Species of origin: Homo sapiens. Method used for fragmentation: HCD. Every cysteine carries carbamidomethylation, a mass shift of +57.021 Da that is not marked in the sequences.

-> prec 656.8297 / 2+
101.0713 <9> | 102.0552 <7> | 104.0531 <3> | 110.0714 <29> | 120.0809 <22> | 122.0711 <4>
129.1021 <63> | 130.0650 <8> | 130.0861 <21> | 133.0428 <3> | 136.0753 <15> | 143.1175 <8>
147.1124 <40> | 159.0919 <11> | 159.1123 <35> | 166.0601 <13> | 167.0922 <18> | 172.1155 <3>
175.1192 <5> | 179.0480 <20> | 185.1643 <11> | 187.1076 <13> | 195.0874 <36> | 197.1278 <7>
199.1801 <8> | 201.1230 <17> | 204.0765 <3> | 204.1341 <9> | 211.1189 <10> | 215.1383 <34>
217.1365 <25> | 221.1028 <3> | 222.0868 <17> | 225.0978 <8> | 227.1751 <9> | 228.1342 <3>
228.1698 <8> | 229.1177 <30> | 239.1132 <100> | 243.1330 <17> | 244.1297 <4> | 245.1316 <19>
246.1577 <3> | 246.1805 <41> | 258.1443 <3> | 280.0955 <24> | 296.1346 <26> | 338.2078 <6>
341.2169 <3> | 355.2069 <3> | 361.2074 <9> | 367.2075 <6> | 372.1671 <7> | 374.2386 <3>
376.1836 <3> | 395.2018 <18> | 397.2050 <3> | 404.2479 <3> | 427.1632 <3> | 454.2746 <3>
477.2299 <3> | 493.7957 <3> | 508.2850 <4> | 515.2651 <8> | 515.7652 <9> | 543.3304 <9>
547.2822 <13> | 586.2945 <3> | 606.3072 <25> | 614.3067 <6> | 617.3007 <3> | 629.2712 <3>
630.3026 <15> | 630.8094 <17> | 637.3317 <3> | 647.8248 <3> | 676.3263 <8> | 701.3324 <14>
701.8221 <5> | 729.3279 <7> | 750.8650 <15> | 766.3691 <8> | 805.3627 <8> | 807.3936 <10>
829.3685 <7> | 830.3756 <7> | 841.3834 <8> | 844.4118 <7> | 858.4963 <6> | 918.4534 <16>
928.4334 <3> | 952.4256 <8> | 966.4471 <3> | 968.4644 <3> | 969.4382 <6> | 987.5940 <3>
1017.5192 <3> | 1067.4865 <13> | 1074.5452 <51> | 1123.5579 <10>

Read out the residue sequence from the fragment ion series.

Charge 2+ and m/z 656.8297 put the neutral mass of the precursor at 1311.645 Da.

Beginning at water plus a proton (19.018), read the y ions from the C-terminus:
y1 147.1124: +128.0946 = K
y2 246.1805: +99.0681 = V
y3 361.2074: +115.0269 = D
y4 547.2822: +186.0748 = W
y5 676.3263: +129.0441 = E
y6 805.3627: +129.0364 = E
y7 918.4534: +113.0907 = L/I
y8 1017.5192: +99.0658 = V
y9 1074.5452: +57.0260 = G
The whole peptide (MH+) lies 238.11 above the last y ion, matching a gap (could be H + T, in either order)

Reading the b ions from the N-terminus, with a proton (1.007) as the start:
b2 239.1132: +238.1059 = a gap (could be H + T, in either order)
b3 296.1346: +57.0214 = G
b4 395.2018: +99.0672 = V
b5 508.2850: +113.0832 = L/I
b6 637.3317: +129.0467 = E
b7 766.3691: +129.0374 = E
b9 1067.4865: +301.1174 = a gap (could be D + W, in either order)
The gap from the last b ion to the whole peptide (MH+, less water) is 227.16, which corresponds to a gap (could be A + R, or K + V, in either order)

These steps get as far as [gap 238.1059]GVLEEWDVK, leaving the gaps open. Any L could be I.

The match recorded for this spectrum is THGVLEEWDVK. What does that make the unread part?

TH weighs 238.107, for the gap of 238.1059.
Total: 1311.646 Da calculated, 1311.645 Da from the precursor.

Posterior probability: 99%
Fragment assignments: 102.06 -> immonium E, 110.07 -> immonium H, 129.10 -> y(1)-H2O, 130.09 -> y(1)-NH3, 147.11 -> y(1), 159.09 -> immonium W, 211.12 -> a(2), 221.10 -> b(2)-H2O, 228.17 -> y(2)-H2O, 239.11 -> b(2), 246.18 -> y(2), 296.13 -> b(3), 361.21 -> y(3), 367.21 -> a(4), 395.20 -> b(4), 508.29 -> b(5), 547.28 -> y(4), 606.31 -> y(10)^2, 637.33 -> b(6), 647.82 -> p-H2O^2, 676.33 -> y(5), 766.37 -> b(7), 805.36 -> y(6), 918.45 -> y(7), 1017.52 -> y(8), 1067.49 -> b(9), 1074.55 -> y(9)